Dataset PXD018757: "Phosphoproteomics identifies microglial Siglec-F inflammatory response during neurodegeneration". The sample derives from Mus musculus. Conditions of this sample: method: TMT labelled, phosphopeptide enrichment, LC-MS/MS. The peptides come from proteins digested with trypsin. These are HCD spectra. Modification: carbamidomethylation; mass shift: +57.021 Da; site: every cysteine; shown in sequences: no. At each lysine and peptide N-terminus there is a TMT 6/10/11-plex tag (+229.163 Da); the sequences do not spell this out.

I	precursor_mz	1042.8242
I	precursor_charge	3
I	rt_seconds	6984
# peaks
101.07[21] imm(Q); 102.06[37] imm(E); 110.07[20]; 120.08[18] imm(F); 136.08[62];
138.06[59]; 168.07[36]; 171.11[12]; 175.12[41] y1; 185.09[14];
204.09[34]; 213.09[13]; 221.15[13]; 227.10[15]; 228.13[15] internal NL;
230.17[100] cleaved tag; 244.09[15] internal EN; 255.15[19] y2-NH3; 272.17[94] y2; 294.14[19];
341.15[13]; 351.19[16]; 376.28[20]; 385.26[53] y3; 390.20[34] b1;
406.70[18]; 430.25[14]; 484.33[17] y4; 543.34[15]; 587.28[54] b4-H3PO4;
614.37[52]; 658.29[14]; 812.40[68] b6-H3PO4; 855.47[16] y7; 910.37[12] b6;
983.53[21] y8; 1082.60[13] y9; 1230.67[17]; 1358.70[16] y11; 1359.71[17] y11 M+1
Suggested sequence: CAS(+79.97)GPQCENVENLEFVQNQEVLPR
How sure: fairly confident
Modifications: phosphorylation on S3; Formula: C125[13C]4H206N36[15N]O47PS2; Explained intensity: 59%; Cleavages seen: 10 of 23; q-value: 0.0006; Protein: Protein transport protein Sec16A (Sec16a, E9QAT4); Location: 465-488; Organism: Mus musculus; Stretches of unproven order: A2-Q6, C7-L13, E14-F15, N18-E20